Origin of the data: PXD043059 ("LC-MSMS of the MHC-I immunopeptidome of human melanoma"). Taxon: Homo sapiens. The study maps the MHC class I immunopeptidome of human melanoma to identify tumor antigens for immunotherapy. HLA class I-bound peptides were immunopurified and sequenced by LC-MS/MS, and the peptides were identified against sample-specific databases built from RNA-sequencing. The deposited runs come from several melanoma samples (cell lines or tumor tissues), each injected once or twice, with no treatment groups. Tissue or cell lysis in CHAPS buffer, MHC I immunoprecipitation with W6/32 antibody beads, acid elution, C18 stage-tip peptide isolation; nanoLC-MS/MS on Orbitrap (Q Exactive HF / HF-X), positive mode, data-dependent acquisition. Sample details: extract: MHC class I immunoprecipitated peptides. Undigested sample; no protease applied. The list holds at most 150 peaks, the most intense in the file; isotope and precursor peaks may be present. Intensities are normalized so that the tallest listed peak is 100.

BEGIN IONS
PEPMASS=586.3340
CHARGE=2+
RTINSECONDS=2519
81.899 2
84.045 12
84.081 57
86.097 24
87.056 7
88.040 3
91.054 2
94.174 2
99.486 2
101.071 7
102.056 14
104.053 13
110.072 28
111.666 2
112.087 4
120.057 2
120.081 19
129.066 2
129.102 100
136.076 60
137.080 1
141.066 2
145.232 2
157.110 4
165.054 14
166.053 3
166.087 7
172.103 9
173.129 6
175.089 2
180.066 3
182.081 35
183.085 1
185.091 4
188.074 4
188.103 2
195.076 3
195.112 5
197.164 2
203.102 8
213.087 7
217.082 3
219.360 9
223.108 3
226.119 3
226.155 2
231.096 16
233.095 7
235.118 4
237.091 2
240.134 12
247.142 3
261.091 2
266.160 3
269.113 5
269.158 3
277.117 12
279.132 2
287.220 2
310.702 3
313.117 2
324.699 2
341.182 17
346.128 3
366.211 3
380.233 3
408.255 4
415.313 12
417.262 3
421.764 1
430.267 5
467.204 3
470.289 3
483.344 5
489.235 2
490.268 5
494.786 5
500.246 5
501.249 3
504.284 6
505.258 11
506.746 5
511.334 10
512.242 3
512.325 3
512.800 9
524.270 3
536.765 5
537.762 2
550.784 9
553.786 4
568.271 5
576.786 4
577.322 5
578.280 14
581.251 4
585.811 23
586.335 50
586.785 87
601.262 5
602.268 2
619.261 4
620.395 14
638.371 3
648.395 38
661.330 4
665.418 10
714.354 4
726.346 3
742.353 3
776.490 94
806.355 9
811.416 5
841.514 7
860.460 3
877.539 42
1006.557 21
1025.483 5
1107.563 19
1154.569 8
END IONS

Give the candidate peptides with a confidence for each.
RLQLHKTEF
Match confidence: very strong
Next best: n/a

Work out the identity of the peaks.
mz,ion
84.045,immonium E-H2O
84.081,immonium K-NH3
86.097,immonium L/I
101.071,immonium Q
102.056,immonium E
110.072,immonium H
112.087,immonium R-NH3
120.081,immonium F
166.087,y1
277.117,y2-H2O
324.699,b5(2+)
430.267,b7-H2O(2+)
483.344,a4
494.786,b8-H2O(2+)
511.334,b4
524.270,y4
577.322,prec-H2O(2+)
586.335,prec(2+)
648.395,b5
661.330,y5
776.490,b6
877.539,b7